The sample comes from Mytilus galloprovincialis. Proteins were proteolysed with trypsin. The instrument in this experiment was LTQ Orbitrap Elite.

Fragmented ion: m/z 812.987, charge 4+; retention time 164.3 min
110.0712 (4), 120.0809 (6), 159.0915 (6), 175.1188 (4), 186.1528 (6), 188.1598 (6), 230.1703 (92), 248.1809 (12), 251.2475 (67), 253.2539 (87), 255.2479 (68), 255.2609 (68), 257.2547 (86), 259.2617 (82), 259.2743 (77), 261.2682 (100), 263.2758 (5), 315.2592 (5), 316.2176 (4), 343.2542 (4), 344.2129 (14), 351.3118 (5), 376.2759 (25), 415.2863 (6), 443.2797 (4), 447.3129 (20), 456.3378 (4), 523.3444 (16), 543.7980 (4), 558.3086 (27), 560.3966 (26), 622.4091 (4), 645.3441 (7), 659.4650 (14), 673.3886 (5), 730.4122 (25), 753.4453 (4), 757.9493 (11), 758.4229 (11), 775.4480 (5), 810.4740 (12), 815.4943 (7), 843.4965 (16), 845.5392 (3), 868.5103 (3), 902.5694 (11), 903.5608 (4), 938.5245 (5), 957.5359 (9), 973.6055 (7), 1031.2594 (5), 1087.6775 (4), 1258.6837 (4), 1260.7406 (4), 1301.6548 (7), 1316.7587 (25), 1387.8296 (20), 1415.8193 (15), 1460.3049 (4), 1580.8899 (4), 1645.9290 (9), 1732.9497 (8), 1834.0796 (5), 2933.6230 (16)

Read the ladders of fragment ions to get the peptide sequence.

Precursor neutral mass is 3247.919 Da (m/z 812.987, charge state 4+).

y ladder, read from the C-terminal end, beginning with water plus a proton (19.018):
y1 376.2759: +357.2581 = K(+229.16)
y2 447.3129: +71.0370 = A
y3 560.3966: +113.0837 = L/I
y4 659.4650: +99.0684 = V
y5 845.5392: +186.0742 = W
y6 902.5694: +57.0302 = G
y7 973.6055: +71.0361 = A
The whole peptide (MH+) lies 2275.32 above the last y ion, matching unidentified residues

We read the b series from the N-terminus, starting from a proton (1.007):
b1 344.2129: +343.2056 = N with the terminal +229.16
b2 443.2797: +99.0668 = V
b3 558.3086: +115.0289 = D
b4 645.3441: +87.0355 = S
b5 758.4229: +113.0788 = L/I
b? 1316.7587: +558.3358 = unidentified residues
b? 1415.8193: +99.0606 = V
b? 1645.9290: +230.1097 = a gap (could be E + T, or M + V, in either order)
b? 1732.9497: +87.0207 = S

The complement of y 973.6055 lies 543.38 from b 1732.9497: unidentified residues

Together the steps give [TMT6plex]-NVDSL[558.3358 Da]V[230.1097 Da]S[543.38 Da]AGWVLAK[TMT6plex], with each open stretch written as its mass. Mass does not tell L from I, so L stands for either.

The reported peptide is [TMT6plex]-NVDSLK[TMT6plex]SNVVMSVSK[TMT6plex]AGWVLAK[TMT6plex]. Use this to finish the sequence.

The gap of 558.3358 is K[TMT6plex]SN, calculated 558.333.
The gap of 230.1097 is VM, calculated 230.109.
The gap of 543.38 is VSK[TMT6plex], calculated 543.358.
Whole peptide: calculated 3247.914 Da, measured 3247.919.

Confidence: confident, 99%
Ion assignments: 159.0915 immonium W; 230.1703 cleaved tag; 316.2176 a1; 344.2129 b1; 376.2759 y1; 415.2863 a2; 443.2797 b2; 447.3129 y2; 558.3086 b3; 560.3966 y3; 645.3441 b4; 659.4650 y4; 757.9493 b10^2; 758.4229 b5; 845.5392 y5; 902.5694 y6; 973.6055 y7; 1316.7587 b8; 1387.8296 a9; 1415.8193 b9; 1645.9290 b11; 1732.9497 b12; 1834.0796 y13
Probably mixed in: [TMT6plex]-ILGC[Carbamidomethyl]GINQSEVVQGMVFK[TMT6plex]/3 at m/z 813.12, with 456.3378 b2; 523.3444 y2; 622.4091 y3; 673.3886 b4; 730.4122 b5; 810.4740 y5; 843.4965 b6; 957.5359 b7